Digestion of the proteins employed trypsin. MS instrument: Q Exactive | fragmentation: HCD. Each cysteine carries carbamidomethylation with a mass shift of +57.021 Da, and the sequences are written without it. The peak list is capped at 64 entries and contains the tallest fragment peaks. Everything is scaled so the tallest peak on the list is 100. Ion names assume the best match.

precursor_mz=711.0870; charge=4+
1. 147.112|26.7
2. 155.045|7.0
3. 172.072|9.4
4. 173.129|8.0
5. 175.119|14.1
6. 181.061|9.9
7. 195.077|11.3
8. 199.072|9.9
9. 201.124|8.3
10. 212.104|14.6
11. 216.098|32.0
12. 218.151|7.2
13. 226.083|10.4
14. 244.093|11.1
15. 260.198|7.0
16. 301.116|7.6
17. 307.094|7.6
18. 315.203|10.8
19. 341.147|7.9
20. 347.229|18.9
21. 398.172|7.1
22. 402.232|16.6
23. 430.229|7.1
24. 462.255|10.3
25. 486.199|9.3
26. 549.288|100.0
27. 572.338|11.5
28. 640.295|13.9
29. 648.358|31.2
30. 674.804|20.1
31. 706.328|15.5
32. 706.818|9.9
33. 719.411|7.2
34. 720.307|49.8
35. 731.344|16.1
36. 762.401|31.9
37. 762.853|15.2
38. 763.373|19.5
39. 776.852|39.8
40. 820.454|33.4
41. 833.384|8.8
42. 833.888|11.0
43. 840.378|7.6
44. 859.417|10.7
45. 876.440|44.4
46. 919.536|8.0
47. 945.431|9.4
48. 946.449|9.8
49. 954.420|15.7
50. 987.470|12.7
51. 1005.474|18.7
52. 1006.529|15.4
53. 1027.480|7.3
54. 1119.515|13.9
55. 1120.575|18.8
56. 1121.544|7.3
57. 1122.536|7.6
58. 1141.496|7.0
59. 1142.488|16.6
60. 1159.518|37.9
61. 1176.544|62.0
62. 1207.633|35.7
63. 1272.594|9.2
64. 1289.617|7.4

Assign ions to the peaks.
147.112 = y1 +K | 260.198 = y2 +I | 347.229 = y3 +S | 462.255 = y4 +D | 549.288 = y5 +S | 648.358 = y6 +V | 762.401 = y7 +N | 876.440 = y8 +N | 1005.474 = y9 +E | 1119.515 = y10 +N | 1176.544 = y11 +G | 1289.617 = y12 +I | 212.104 = b2 +NP | 341.147 = b3 +E | 398.172 = b4 +G | 954.420 = b9 | 640.295 = b12^2 +PVE | 720.307 = b13^2 +C | 776.852 = b14^2 +L | 833.384 = b15^2 +I | 859.417 = y8-NH3 | 987.470 = y9-H2O | 1159.518 = y11-NH3 | 1272.594 = y12-NH3 | 1121.544 = y20-NH3^2 | 195.077 = b2-NH3 | 706.818 = p-NH3^4 | 172.072 = internal GN | 173.129 = internal SI-CO | 201.124 = internal SI | 226.083 = internal NE-H2O | 244.093 = internal NE | 301.116 = internal GNE | 486.199 = internal PVEC | 833.888 = b15^2+i

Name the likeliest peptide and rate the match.
NPEGQGPHHPVECLIGNENNVSDSIK [very high, 99%]
Looks chimeric with: SQSNSVTFGISPAK, charge 2, m/z 711.87; its peaks: 216.098 = b2 | 218.151 = y2 | 315.203 = y3 | 402.232 = y4 | 572.338 = y6 | 719.411 = y7 | 820.454 = y8 | 1207.633 = y12